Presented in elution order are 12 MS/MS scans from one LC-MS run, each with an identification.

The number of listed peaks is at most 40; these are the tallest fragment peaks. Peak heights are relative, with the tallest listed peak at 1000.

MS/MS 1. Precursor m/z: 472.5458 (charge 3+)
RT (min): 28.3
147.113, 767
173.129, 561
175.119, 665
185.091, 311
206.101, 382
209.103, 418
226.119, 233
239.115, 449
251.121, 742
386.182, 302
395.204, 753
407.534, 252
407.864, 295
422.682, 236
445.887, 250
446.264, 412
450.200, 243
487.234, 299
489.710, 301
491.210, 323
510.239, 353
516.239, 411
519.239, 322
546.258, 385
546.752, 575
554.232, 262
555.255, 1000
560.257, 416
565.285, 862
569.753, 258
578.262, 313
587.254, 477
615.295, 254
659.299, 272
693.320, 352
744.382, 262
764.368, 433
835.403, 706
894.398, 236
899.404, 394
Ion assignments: y_1 +R = 175.119; y_3 +GY = 395.204; y_8 = 899.404; b_6 = 659.299; y_7-64 = 764.368; y_8-64 = 835.403; y_10-18^2 = 560.257; a_2 = 251.121; int(FTH) = 386.182
Sequence: MFTHAAQSM[Oxidation]GYR (90%)

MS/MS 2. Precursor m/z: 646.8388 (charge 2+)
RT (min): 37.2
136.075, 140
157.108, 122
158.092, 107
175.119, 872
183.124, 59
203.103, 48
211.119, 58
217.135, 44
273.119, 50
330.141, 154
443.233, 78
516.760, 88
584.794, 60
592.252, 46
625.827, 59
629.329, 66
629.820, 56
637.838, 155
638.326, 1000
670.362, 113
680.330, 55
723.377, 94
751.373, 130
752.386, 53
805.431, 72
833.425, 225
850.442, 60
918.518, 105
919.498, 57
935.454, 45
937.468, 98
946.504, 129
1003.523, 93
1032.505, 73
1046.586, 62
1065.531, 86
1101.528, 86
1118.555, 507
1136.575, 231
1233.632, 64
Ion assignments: y_1 +R = 175.119; y_6 = 680.330; y_7 +A = 751.373; y_8 +V = 850.442; y_9 +S = 937.468; y_10 +Q = 1065.531; y_11 +A = 1136.575; b_4 = 443.233; b_7 +VAG = 670.362; b_8 +Y = 833.425; b_9 +L = 946.504; b_10 +G = 1003.523; b_11 +D = 1118.555; y_1-18 = 157.108; y_1-17 = 158.092; y_2-17 = 273.119; y_3-17 = 330.141; b_2-17 = 211.119; b_11-17 = 1101.528; a_8 = 805.431; a_9 = 918.518; parent-18^2 = 637.838; parent-17^2 = 638.326; imm Y = 136.075
Sequence: RAQSVAGYLGDR (99%)

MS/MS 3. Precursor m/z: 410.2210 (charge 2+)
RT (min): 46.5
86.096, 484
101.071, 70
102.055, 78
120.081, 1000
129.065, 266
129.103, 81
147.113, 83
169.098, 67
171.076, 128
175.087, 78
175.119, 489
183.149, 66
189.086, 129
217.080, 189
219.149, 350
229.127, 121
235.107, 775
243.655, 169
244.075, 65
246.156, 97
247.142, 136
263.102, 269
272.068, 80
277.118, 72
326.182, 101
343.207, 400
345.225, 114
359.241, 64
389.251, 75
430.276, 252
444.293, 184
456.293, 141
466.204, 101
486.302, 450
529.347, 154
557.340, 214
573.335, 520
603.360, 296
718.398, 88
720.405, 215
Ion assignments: y_1 +R = 175.119; y_3 +IT = 389.251; y_4 +P = 486.302; y_4^2 = 243.655; y_5 +A = 557.340; b_2 +DF = 263.102; a_2 = 235.107; int(AP) = 169.098; imm L/I = 86.096; imm F = 120.081
Sequence: DFAPITR (90%)

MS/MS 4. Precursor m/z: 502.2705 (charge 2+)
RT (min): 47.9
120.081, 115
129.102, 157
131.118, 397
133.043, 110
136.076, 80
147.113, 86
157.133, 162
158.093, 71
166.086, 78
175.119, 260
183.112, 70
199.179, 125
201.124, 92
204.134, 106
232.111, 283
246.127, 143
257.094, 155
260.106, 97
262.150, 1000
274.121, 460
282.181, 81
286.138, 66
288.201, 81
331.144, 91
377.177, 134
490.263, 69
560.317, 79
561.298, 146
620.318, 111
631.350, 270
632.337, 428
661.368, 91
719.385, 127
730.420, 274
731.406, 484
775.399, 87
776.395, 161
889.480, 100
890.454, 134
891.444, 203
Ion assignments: y_1 +R = 175.119; y_2 +S = 262.150; y_5 +ALN = 560.317; y_6 +A = 631.350; y_7 +V = 730.420; y_8 +C[Carbamidomethyl] = 890.454; b_2 +IC[Carbamidomethyl] = 274.121; y_1-17 = 158.093; a_2 = 246.127; int(C[Carbamidomethyl]VA) = 331.144; imm C(cam) = 133.043
Sequence: IC[Carbamidomethyl]VAALNSR (99%)

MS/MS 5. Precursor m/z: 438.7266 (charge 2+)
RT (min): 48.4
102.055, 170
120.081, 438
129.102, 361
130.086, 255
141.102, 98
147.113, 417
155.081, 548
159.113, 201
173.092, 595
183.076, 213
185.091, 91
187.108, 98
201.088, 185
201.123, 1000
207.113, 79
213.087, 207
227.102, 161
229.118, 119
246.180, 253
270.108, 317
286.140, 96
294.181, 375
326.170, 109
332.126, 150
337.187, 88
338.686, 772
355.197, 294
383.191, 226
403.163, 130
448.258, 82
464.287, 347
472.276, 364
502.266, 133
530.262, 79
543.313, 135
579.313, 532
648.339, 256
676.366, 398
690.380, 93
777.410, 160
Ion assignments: y_1 +K = 147.113; y_2 +F = 294.181; y_4 +GL = 464.287; y_5 +D = 579.313; y_6 +P = 676.366; y_6^2 = 338.686; b_2 +EA = 201.088; y_1-18 = 129.102; y_1-17 = 130.086; b_2-18 = 183.076; a_1 = 102.055; a_2 = 173.092; int(PD-28) = 185.091; int(PD) = 213.087; int(PDG) = 270.108; int(DGL) = 286.140; int(PDGL) = 383.191; int(PDGLF) = 530.262; imm F = 120.081
Sequence: EAPDGLFK (99%)
Likely co-fragmented peptide: VSFAPEVK/2 at m/z 438.74, with b_2 = 187.108; y_2 = 246.180; y_4 = 472.276; b_5 = 502.266; y_5 = 543.313; y_6 = 690.380; y_7 = 777.410

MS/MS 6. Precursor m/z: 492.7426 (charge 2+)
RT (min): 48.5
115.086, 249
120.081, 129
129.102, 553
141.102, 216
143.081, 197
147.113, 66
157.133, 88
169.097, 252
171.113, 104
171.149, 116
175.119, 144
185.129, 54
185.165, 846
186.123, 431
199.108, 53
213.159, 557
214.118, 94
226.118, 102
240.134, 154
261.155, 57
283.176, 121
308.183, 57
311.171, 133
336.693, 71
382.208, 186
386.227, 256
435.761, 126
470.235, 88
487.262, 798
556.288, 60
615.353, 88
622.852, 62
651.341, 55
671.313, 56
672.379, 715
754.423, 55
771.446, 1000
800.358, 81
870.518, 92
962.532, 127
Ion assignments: y_1 +R = 175.119; y_4 +FAY = 556.288; y_5 +D = 671.313; y_6 +E = 800.358; b_2 +LA = 185.129; a_2 = 157.133; imm F = 120.081
Sequence: LAEDFAYR (90%)

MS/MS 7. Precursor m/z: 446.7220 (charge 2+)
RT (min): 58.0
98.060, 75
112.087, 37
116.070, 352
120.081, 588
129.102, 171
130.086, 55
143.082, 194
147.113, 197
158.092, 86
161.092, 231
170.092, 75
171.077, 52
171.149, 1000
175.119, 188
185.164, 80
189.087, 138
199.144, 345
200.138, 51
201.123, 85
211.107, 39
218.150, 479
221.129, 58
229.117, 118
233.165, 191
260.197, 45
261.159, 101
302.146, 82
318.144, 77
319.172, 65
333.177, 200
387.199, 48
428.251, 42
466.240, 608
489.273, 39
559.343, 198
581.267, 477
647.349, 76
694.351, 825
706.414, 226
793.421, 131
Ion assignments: y_1 +R = 175.119; y_3 +PD = 387.199; y_5 +FL = 647.349; y_1-17 = 158.092; imm R-17 = 112.087; imm F = 120.081
Sequence: NMFLPDR (90%)

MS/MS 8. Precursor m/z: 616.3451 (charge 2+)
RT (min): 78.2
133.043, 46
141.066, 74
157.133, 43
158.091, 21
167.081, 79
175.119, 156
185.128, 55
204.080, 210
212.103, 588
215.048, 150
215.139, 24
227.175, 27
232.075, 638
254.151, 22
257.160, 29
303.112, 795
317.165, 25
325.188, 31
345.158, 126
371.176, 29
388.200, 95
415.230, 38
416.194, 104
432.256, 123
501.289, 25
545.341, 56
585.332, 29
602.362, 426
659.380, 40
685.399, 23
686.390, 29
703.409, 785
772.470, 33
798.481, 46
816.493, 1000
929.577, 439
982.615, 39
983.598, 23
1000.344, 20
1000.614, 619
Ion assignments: y_1 +R = 175.119; y_4 +GTV = 432.256; y_5 +I = 545.341; y_6 +G = 602.362; y_7 +T = 703.409; y_8 +L = 816.493; y_9 +I = 929.577; y_10 +A = 1000.614; b_2 +AC[Carbamidomethyl] = 232.075; b_3 +A = 303.112; b_4 +I = 416.194; y_1-17 = 158.091; y_2-17 = 257.160; y_4-17 = 415.230; y_6-17 = 585.332; y_7-18 = 685.399; y_8-18 = 798.481; a_2 = 204.080; a_4 = 388.200; int(AI-28) = 157.133; int(AI) = 185.128; int(LT) = 215.139; int(IL) = 227.175; int(C[Carbamidomethyl]AI) = 345.158; imm C(cam) = 133.043
Sequence: AC[Carbamidomethyl]AILTGIGTVR (99%)

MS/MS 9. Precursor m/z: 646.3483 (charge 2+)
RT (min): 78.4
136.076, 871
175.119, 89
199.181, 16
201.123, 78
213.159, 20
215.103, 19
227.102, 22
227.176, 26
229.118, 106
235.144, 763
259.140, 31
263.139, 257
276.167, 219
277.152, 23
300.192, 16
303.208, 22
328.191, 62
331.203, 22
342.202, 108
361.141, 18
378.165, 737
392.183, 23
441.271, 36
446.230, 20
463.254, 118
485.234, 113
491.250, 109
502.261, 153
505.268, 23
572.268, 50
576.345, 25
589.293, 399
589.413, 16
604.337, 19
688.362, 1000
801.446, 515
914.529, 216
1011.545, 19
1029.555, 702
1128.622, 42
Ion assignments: y_1 +R = 175.119; y_2 +T = 276.167; y_4 +PE = 502.261; y_5 +S = 589.293; y_6 +V = 688.362; y_7 +I = 801.446; y_8 +L = 914.529; y_9 +D = 1029.555; y_10 +V = 1128.622; b_2 +YV = 263.139; b_3 +D = 378.165; b_4 +L = 491.250; b_5 +I = 604.337; y_2-17 = 259.140; y_4-17 = 485.234; y_5-17 = 572.268; y_9-18 = 1011.545; a_2 = 235.144; a_4 = 463.254; int(LI-28) = 199.181; int(DL-28) = 201.123; int(IV) = 213.159; int(VD) = 215.103; int(PE) = 227.102; int(LI) = 227.176; int(DL) = 229.118; int(IVS) = 300.192; int(DLI) = 342.202; int(VDLI) = 441.271; imm Y = 136.076
Sequence: YVDLIVSPETR (99%)

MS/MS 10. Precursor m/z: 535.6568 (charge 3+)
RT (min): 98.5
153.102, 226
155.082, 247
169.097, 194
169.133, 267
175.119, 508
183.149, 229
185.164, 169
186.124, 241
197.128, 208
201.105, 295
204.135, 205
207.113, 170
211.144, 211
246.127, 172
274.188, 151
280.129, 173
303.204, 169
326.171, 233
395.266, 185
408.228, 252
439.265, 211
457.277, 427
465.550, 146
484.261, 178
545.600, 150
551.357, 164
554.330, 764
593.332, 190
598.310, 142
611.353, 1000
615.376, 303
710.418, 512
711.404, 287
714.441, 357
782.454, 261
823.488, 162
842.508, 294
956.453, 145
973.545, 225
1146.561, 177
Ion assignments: y_2 +GK = 204.135; y_3 +V = 303.204; y_5 +PG = 457.277; y_6 +P = 554.330; y_7 +G = 611.353; y_8 +V = 710.418; y_9 +L = 823.488; b_7 = 782.454; y_2-18 = 186.124; b_2-17 = 211.144; b_8-18^2 = 439.265; int(APIL) = 395.266; int(PILC[Carbamidomethyl]) = 484.261
Sequence: VKAPILC[Carbamidomethyl]LVGPPGVGK (90%)

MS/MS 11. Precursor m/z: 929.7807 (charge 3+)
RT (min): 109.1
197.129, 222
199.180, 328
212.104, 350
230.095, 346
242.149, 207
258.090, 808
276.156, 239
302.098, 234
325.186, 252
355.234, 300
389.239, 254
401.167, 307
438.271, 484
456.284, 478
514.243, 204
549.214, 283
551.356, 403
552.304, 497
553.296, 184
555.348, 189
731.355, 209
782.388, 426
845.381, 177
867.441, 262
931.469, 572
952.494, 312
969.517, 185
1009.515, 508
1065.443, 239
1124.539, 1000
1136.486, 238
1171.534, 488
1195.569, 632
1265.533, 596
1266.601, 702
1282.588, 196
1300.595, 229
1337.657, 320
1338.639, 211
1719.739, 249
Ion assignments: y_2 +EK = 276.156; y_3 +L = 389.239; y_4 +Y = 552.304; y_7 +SEV = 867.441; y_8^2 +C[Carbamidomethyl] = 514.243; y_10 +GS = 1171.534; y_14 = 1719.739; b_3 +IIQ = 355.234; b_4 +T = 456.284; b_9 = 969.517; b_4-18 = 438.271; b_5-18 = 551.356; b_9-17 = 952.494; a_2 = 199.180; int(DAD) = 302.098; int(VDAD) = 401.167; int(PC[Carbamidomethyl]YQ) = 549.214
Sequence: IIQTIVDADVPC[Carbamidomethyl]YQGSC[Carbamidomethyl]SEVYLEK (90%)

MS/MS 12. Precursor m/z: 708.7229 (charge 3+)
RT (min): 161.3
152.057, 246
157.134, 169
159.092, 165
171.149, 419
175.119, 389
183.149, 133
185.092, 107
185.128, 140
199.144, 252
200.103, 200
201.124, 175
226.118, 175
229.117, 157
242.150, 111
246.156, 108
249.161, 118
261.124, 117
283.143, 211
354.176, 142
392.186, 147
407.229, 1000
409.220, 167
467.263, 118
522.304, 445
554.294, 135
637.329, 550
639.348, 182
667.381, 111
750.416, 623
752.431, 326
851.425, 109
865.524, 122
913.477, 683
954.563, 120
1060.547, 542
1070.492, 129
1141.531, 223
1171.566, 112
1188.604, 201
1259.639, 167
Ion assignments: y_1 +R = 175.119; y_2 +A = 246.156; y_3 +Y = 409.220; y_4 +L = 522.304; y_5 +D = 637.329; y_6 +I = 750.416; y_7 +Y = 913.477; y_8 +F = 1060.547; y_9 +Q = 1188.604; y_10 +A = 1259.639; b_2 +VV = 199.144; b_7 = 639.348; b_8 +L = 752.431; a_2 = 171.149; int(AL-28) = 157.134; int(SP) = 185.092; int(AL) = 185.128; int(AQ) = 200.103; int(ID-28) = 201.124; int(PQ) = 226.118; int(ID) = 229.117; int(GAL) = 242.150; int(PQG) = 283.143; int(PQGA) = 354.176; int(PQGAL) = 467.263
Sequence: VVSPQGALLAQFYIDLYAR (99%)

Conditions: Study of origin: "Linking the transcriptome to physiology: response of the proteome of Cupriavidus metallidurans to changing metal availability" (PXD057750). Taxonomy: Cupriavidus metallidurans CH34. Recorded for this sample: medium: Tris-buffered mineral salt medium with sodium gluconate. Enzyme used for proteolysis: trypsin. Run on Orbitrap Exploris 480, fragmented with HCD.